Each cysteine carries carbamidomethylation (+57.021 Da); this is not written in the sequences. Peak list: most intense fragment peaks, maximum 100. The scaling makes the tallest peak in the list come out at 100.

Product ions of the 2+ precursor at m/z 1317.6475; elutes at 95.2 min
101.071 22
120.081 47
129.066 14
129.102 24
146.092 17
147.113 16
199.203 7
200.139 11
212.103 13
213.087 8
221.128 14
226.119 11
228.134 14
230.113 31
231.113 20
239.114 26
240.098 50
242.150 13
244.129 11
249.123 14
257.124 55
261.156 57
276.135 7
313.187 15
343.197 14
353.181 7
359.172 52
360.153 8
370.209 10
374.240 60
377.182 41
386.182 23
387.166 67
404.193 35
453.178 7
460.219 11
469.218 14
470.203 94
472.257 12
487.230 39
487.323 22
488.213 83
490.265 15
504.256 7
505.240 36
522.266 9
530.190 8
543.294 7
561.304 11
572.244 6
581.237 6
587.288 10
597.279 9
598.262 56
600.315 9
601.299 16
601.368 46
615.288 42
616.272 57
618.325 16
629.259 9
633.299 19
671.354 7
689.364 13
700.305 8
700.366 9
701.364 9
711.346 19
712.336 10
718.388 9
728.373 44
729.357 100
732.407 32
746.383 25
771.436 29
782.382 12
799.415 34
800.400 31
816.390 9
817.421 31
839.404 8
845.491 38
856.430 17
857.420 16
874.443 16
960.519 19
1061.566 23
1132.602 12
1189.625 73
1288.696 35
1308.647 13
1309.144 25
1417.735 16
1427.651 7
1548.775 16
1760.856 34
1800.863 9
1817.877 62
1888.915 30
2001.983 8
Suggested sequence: QQFTQLAGPDMEVGATDLMNILNK [0.99]
PTMs: none
Calculated monoisotopic mass: 2633.2829 Da
Matched intensity: 81%
Source protein: Calpain small subunit 2 (CAPNS2, Q96L46)
Neutral mass: 2633.280 Da
Fragment ions: y1 at 147.11, y2 at 261.16, y3 at 374.24, y4 at 487.32, y5 at 601.37, y6 at 732.41, y7 at 845.49, y8 at 960.52, y9 at 1061.57, y10 at 1132.60, y11 at 1189.63, y12 at 1288.70, y13 at 1417.74, y14 at 1548.78, y16 at 1760.86, y17 at 1817.88, y18 at 1888.92, y19 at 2001.98, b2 at 257.12, b3 at 404.19, b4 at 505.24, b5 at 633.30, b6 at 746.38, b7 at 817.42, b8 at 874.44, y1-H2O at 129.10, y2-NH3 at 244.13, y13-H2O++ at 700.37, y17-NH3 at 1800.86, b2-H2O at 239.11, b2-NH3 at 240.10, b3-H2O at 386.18, b3-NH3 at 387.17, b4-H2O at 487.23, b4-NH3 at 488.21, b5-H2O at 615.29, b5-NH3 at 616.27, b6-H2O at 728.37, b6-NH3 at 729.36, b7-H2O at 799.42, b7-NH3 at 800.40, b8-H2O at 856.43, b8-NH3 at 857.42, b13-H2O at 1427.65, a1 at 101.07, a6 at 718.39, precursor-H2O++ at 1308.65, precursor-NH3++ at 1309.14, internal AG at 129.07, internal NI-CO at 200.14, internal TQ-H2O at 212.10, internal PD at 213.09, internal FT-CO at 221.13, internal AGP at 226.12, internal NI at 228.13, internal TQ at 230.11, internal FT-H2O at 231.11, internal QL at 242.15, internal FT at 249.12, internal QF at 276.14, internal QLA at 313.19, internal TQL at 343.20, internal QFT-H2O at 359.17, internal QLAG at 370.21, internal QFT at 377.18, internal LMNI at 472.26, internal FTQL at 490.27, internal PDMEVG at 629.26, imm F at 120.08

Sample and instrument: The sample under study is from Homo sapiens. Recorded for this sample: material: saliva; clinical group: healthy; fraction: 5. Proteins were cut into peptides with trypsin. The fragmentation method was HCD.